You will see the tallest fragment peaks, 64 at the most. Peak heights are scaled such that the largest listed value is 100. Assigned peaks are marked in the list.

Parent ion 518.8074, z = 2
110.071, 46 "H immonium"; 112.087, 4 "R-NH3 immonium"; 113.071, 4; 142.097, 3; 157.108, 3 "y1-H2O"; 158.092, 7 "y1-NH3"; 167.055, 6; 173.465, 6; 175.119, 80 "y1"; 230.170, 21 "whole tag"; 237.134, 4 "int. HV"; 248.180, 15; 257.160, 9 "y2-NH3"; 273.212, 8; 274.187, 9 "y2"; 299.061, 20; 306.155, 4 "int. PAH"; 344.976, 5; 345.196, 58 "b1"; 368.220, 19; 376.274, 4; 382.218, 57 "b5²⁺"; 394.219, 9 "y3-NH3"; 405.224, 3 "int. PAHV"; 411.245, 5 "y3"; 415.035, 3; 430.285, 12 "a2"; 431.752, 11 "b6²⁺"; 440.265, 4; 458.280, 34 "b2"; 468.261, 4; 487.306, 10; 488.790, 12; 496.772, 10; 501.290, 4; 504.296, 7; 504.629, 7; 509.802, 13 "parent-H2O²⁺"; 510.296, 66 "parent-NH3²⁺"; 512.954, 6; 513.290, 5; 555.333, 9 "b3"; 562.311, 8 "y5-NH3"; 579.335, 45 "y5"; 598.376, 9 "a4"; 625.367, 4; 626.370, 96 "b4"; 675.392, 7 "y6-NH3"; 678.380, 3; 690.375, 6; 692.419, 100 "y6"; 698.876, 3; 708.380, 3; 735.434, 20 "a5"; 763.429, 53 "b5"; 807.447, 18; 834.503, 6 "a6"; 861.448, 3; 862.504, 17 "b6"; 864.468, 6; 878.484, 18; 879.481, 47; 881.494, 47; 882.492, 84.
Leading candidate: [+229.1629]-DLPAHVR
ID confidence: very high
Mods: a TMT 6/10/11-plex tag on the N-terminus; Formula: C43[13C]4H78N13[15N]O12; Calculated mass: 1035.6028 Da; Bonds covered: 6 of 6; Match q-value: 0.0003; Protein match: Pyruvate carboxylase (CTHT_0073000, G0SHQ5); Protein positions: 285-291; Taxon: Chaetomium thermophilum

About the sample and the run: In terms of species, the sample is from Thermochaetoides thermophila. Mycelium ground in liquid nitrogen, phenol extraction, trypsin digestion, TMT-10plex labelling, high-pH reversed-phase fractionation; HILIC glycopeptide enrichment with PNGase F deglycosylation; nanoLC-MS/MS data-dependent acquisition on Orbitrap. Recorded for this sample: strain: CGMCC 3.17990; material: mycelium; medium: CCM medium; time: 3 days growth; temperature: 30, 50 and 55 °C mixed in one TMT set; fraction: 18. Peptides were produced with trypsin as the protease. Note that the data were acquired on Q Exactive Plus with HCD fragmentation.